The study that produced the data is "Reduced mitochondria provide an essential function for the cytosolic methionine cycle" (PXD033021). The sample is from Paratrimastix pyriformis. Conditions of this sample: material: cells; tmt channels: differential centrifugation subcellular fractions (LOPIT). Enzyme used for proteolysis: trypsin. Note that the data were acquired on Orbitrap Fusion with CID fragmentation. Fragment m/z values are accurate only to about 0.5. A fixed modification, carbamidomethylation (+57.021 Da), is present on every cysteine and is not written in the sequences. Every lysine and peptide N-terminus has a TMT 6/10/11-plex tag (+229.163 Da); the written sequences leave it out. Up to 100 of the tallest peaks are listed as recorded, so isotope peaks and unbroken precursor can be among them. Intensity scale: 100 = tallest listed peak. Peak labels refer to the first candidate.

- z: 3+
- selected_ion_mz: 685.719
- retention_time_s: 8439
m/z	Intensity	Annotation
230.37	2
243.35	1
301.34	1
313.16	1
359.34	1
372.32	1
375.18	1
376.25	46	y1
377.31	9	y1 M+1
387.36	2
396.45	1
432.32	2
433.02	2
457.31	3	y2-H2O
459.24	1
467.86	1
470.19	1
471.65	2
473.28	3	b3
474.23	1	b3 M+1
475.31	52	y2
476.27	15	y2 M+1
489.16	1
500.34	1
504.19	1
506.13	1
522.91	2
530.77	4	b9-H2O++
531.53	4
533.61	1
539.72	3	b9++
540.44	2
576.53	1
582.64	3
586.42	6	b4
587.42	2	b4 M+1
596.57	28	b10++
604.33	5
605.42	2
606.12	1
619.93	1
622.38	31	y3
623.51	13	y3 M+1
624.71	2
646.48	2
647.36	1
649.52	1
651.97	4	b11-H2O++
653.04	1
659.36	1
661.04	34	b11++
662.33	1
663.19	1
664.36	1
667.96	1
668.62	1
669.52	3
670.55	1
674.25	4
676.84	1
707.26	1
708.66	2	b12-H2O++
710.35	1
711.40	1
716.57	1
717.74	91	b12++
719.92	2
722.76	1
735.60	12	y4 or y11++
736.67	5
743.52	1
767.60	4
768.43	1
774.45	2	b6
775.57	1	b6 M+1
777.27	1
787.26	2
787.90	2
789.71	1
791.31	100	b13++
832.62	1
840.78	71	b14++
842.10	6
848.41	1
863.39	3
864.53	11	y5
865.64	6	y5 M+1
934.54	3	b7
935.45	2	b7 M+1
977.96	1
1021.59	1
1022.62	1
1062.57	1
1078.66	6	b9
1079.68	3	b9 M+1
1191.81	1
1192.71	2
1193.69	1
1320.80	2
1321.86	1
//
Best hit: AATLMGCSGIELFVK
How sure: 0.99
Modified residues: only the fixed ones | Calculated monoisotopic mass: 2054.1310 Da | Cleavages seen: 10 of 14 | Protein match: Threonine synthase (PAPYR_2661, A0ABQ8UNS8) | Species: Paratrimastix pyriformis | Observed mass: 2054.135 Da